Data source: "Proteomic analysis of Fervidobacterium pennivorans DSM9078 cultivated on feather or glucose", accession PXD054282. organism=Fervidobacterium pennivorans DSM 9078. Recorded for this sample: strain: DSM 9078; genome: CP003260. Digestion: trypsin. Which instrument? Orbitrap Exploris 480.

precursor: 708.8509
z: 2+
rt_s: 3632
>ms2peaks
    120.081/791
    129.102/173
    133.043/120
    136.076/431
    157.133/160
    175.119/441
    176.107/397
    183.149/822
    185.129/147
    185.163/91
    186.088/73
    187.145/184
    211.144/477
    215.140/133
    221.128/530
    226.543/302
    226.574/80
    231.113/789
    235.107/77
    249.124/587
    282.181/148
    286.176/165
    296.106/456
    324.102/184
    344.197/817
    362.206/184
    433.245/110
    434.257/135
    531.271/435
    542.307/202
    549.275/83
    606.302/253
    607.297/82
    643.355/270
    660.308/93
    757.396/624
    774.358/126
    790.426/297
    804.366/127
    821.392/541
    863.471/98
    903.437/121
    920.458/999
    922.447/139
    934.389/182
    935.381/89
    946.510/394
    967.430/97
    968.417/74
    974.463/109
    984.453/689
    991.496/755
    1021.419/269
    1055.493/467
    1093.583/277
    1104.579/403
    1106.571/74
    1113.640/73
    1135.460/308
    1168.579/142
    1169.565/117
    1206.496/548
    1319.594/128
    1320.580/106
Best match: FTLAYNTGNLM[+15.9949]R
Estimated confidence: 0.50
Not ruled out: FTIAYNTGNLM[+15.9949]R 0.50
The sequence fits with Ile and with Leu.
Peaks accounted for (top candidate):
mz,ion
120.081,imm. F
136.076,imm. Y
175.119,y1
221.128,a2
231.113,b2-18
249.124,b2
286.176,internal TLA
344.197,b3-18
362.206,b3
433.245,b4
531.271,y4-18
542.307,y5-64
549.275,y4
606.302,y5
643.355,y6-64
757.396,y7-64
804.366,y7-17
821.392,y7
920.458,y8-64
967.430,y8-17
984.453,y8
991.496,y9-64
1055.493,y9
1104.579,y10-64
1168.579,y10